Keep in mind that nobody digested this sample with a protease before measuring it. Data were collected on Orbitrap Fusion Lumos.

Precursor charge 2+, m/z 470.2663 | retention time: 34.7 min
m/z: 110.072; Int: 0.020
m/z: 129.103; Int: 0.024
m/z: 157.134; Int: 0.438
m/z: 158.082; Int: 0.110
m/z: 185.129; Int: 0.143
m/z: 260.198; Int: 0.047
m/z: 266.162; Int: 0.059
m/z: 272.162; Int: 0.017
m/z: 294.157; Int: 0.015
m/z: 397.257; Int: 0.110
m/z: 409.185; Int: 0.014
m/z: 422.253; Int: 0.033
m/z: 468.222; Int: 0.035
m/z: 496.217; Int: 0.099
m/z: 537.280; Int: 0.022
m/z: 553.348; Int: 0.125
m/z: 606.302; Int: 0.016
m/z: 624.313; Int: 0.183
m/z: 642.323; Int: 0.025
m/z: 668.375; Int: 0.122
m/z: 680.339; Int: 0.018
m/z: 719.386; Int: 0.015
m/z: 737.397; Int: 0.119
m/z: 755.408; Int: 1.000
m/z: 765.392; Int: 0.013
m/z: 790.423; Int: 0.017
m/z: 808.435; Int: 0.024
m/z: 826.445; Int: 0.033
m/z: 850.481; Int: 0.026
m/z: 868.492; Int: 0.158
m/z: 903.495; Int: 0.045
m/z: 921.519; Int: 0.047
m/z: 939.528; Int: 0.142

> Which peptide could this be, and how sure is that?
1. ALSDGVHKI (confidence 99%)

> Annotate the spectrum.
y7: 755.408
a2: 157.134
y8: 868.492
b2: 185.129
prec: 939.528
y5: 553.348
y6: 668.375
y7-H2O: 737.397
y3: 397.257
internal HK: 266.162
y2: 260.198
internal GVHK: 422.253
y8-H2O: 850.481
b8: 808.435
imm. H: 110.072
b7: 680.339
b8-H2O: 790.423
b3: 272.162
internal GVH: 294.157
internal DGVH: 409.185

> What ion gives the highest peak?
m/z 755.408 is identified as y7, representing the last 7 residues (SDGVHKI), charge 1+.